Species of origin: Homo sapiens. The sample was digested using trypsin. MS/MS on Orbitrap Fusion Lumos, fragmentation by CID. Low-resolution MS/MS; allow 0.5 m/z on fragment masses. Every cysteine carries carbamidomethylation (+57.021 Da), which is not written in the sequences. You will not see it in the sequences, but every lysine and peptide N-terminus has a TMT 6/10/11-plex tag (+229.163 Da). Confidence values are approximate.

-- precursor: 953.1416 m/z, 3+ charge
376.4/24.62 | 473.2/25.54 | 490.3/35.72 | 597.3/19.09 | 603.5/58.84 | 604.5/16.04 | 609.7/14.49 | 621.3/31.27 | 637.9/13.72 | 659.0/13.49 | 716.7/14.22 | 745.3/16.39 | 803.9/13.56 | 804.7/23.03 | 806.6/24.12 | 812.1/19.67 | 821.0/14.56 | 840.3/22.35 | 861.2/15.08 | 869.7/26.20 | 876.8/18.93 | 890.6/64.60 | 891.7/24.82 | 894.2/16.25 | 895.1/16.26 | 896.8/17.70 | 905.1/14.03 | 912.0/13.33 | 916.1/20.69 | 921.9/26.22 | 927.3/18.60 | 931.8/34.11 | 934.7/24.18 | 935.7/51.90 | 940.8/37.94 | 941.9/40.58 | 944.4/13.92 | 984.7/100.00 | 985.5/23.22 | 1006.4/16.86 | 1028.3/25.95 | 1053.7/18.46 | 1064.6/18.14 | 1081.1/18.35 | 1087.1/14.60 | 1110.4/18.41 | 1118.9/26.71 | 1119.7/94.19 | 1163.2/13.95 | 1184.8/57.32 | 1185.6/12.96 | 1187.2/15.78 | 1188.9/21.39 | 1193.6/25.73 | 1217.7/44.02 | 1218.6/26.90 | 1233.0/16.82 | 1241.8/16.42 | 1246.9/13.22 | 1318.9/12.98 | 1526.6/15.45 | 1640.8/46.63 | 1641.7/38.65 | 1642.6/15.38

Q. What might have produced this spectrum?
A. NMALFEEEMDSNPMVSSLLNK
Estimated confidence: near certain
Runners-up: n/a

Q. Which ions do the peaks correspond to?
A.
y1 +K: 376.4
y2 +N: 490.3
y3 +L: 603.5
y6 +SSL: 890.6
y9 +PMV: 1217.7
b5: 806.6
b7 +EE: 1064.6
b8 +E: 1193.6
b11 +MDS: 1526.6
b12 +N: 1640.8
b12++: 821.0
b13++ +P: 869.7
b15++ +MV: 984.7
b16++ +S: 1028.3
b19++ +SLL: 1184.8
b20++ +N: 1241.8
b12-H2O++: 812.1
y3 isotope: 604.5
y6 isotope: 891.7
y9 isotope: 1218.6
b12 isotope: 1641.7

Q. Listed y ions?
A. y1, y2, y3, y6 and y9.